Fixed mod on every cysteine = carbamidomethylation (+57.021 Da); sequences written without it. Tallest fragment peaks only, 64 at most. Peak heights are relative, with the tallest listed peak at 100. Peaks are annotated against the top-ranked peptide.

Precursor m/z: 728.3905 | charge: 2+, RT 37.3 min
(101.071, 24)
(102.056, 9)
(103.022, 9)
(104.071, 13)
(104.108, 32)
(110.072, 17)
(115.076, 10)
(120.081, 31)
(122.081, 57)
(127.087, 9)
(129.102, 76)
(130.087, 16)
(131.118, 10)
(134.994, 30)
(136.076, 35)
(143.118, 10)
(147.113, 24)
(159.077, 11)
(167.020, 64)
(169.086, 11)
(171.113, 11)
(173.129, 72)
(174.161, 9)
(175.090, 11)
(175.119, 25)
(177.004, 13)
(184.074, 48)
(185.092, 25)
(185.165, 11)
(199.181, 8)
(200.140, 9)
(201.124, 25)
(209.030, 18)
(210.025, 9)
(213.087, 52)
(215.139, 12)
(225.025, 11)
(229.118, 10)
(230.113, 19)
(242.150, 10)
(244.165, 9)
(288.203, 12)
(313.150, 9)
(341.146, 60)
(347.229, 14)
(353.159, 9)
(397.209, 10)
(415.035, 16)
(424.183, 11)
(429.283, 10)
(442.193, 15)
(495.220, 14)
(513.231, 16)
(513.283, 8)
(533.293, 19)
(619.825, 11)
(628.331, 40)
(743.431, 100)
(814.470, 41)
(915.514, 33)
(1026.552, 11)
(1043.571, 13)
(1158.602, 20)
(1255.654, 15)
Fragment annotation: 147.113 -> y1 +K, 347.229 -> y3 +SL, 533.293 -> y5 +GE, 743.431 -> y7 +PL, 814.470 -> y8 +A, 915.514 -> y9 +T, 1043.571 -> y10 +Q, 1158.602 -> y11 +D, 1255.654 -> y12 +P, 628.331 -> y12^2, 201.124 -> b2 +SL, 129.102 -> y1-H2O, 130.087 -> y1-NH3, 1026.552 -> y10-NH3, 513.283 -> y10-H2O^2, 173.129 -> a2, 341.146 -> int. PDQ, 397.209 -> int. PLGE, 442.193 -> int. PDQT, 513.231 -> int. PDQTA, 101.071 -> Imm-Q, 102.056 -> Imm-E
Putative IDs:
  SLPDQTAPLGESLK (confidence 99%)
Calculated mass: 1454.7617 Da
Intensity explained: 47%
Backbone bonds with an ion: 9 of 13
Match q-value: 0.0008

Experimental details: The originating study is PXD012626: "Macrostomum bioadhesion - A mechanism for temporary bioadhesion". Organism(s): Macrostomum lignano. Conditions of this sample: strain: DV1. The peptides come from proteins digested with trypsin. Spectra from Q Exactive, fragmentation method HCD.